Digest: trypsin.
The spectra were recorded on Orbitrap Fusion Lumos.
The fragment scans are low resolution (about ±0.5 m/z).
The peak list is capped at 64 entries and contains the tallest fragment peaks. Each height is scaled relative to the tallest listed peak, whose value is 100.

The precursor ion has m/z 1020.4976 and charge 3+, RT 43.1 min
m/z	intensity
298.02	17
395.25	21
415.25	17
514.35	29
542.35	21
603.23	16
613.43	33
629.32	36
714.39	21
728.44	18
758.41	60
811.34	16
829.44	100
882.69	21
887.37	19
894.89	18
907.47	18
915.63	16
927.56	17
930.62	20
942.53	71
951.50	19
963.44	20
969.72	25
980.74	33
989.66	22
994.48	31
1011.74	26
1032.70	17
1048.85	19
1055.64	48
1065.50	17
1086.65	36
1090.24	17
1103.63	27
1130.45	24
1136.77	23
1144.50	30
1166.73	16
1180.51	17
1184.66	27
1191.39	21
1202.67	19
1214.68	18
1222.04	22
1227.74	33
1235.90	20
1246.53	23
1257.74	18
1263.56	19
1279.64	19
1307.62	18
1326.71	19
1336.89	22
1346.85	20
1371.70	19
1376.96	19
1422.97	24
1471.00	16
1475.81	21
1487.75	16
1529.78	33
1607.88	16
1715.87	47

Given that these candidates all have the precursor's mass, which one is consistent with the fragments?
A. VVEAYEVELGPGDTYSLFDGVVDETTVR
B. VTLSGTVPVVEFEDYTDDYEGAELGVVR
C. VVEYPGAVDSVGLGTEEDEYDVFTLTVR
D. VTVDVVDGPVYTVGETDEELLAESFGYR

It is D, VTVDVVDGPVYTVGETDEELLAESFGYR. The b and y ion matches total 3 for A, 3 for B, 3 for C and 19 for D.

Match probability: 99%
Matched peaks: 395.25 is y3 | 542.35 is y4 | 629.32 is y5 | 758.41 is y6 | 829.44 is y7 | 942.53 is y8 | 1055.64 is y9 | 1184.66 is y10 | 1529.78 is y13 | 1715.87 is y15 | 1166.73 is y21^2 | 415.25 is b4 | 514.35 is b5 | 613.43 is b6 | 728.44 is b7 | 1144.50 is b11 | 1371.70 is y25-H2O^2 | 1227.74 is b12-H2O | 1326.71 is b13-H2O